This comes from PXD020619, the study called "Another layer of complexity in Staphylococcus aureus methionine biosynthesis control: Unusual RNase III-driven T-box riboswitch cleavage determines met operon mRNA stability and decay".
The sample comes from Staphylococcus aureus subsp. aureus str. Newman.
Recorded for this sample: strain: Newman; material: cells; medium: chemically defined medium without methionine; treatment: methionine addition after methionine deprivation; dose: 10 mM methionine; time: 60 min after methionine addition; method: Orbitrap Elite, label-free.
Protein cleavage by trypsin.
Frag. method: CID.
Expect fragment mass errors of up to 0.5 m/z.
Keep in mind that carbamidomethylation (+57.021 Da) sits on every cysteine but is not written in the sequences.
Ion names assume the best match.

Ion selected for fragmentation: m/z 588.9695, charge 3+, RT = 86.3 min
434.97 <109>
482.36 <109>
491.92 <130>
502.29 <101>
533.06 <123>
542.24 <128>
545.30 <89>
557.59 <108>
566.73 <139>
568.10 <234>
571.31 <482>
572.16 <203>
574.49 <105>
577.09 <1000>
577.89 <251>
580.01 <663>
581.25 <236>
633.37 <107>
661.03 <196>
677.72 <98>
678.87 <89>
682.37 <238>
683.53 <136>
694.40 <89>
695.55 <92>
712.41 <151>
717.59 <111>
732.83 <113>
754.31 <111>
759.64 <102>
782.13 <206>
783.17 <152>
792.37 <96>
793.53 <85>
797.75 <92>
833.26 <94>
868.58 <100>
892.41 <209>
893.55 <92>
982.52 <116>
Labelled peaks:
482.36 → y4
682.37 → y6 +TV
868.58 → y7 +W
434.97 → y7++
982.52 → y8 +N
491.92 → y8++
577.09 → y10++ +VA
712.41 → b6
542.24 → b9++ +ANW
759.64 → b13++
694.40 → b6-H2O
683.53 → y6 M+1
Possible peptides:
1. ELNQQVANWTVAYTK, almost certain, 99%
Elemental formula: C79H121N21O25
Mass error: +1.4 ppm
Bonds covered: 7 of 14
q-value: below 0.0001
Order not shown by the fragments: E1-Q5, T10-V11, A12-Y13, T14-K15